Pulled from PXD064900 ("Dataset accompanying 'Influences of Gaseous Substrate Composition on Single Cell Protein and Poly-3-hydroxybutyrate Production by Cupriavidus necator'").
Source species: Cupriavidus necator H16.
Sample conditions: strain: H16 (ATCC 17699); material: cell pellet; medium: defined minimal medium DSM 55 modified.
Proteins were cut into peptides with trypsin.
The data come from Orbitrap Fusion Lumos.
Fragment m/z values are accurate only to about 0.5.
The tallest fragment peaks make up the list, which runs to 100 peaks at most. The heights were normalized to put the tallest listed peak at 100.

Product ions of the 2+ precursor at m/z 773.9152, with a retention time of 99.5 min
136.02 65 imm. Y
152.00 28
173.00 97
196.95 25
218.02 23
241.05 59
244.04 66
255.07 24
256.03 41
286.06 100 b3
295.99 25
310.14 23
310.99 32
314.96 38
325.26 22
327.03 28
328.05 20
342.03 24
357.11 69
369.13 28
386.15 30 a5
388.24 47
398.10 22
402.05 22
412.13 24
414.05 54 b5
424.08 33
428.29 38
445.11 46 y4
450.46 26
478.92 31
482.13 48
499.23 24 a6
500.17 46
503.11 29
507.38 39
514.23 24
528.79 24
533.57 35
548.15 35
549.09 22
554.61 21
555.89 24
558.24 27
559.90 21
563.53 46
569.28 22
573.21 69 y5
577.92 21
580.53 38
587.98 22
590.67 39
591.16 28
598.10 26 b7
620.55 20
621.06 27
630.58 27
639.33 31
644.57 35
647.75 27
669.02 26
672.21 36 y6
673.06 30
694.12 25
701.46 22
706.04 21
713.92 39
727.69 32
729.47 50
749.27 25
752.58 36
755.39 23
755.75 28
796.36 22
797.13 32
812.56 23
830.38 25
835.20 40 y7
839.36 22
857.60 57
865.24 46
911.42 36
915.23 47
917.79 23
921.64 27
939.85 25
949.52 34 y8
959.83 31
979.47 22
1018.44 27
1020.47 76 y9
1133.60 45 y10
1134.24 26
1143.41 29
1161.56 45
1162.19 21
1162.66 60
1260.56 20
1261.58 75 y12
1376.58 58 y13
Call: AVDGALANYVQLQGK - 0.99
Modified residues: none
Molecular formula: C68H111N19O22
Monoisotopic mass: 1545.8151 Da
Mass error: +0.5 ppm
Explained intensity: 22%
Bonds covered: 9 of 14
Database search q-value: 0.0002
Protein: Bifunctional purine biosynthesis protein PurH (purH, Q0KEC0)
Location: 238-252
Precursor neutral mass: 1545.816 Da
Residues whose order the peaks leave open: A1-V2, G4-A5, L12-K15